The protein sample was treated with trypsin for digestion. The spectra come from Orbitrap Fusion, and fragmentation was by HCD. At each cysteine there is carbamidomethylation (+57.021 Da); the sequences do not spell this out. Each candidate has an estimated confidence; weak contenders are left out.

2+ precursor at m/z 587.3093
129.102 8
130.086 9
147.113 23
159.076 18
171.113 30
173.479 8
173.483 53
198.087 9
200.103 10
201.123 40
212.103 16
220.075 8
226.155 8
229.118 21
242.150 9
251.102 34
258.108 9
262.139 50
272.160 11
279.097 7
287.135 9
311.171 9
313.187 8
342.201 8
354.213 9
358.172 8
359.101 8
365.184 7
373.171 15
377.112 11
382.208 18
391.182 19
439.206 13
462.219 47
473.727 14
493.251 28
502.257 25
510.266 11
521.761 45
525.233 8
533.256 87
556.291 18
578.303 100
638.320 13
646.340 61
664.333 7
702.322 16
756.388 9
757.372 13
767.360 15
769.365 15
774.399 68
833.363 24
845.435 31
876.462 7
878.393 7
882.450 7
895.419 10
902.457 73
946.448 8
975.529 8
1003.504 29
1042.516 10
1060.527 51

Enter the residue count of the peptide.
It contains 12 residues.

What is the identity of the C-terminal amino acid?
Lysine, written K.

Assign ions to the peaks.
147.11: y1
262.14: y2
391.18: y3
462.22: y4
533.26: y5
646.34: y6
774.40: y7
845.44: y8
902.46: y9
1003.50: y10
502.26: y10++
1060.53: y11
171.11: b2
272.16: b3
129.10: y1-H2O
130.09: y1-NH3
373.17: y3-H2O
756.39: y7-H2O
757.37: y7-NH3
493.25: y10-H2O++
1042.52: y11-H2O
521.76: y11-H2O++
311.17: b4-H2O
382.21: b5-H2O
510.27: b6-H2O
578.30: prec-H2O++
159.08: internal GT
200.10: internal AQ
242.15: internal QL
287.14: internal GTGA
313.19: internal AQL
358.17: internal TGAQ

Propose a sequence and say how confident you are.
LGTGAQLAAEDK, probability 99%
Likely interfering peptide: DIIMAEHM[Oxidation]AK (2+), giving b2 229.12, b3 342.20, y3 365.18, y6 702.32, y7 833.36, y8 946.45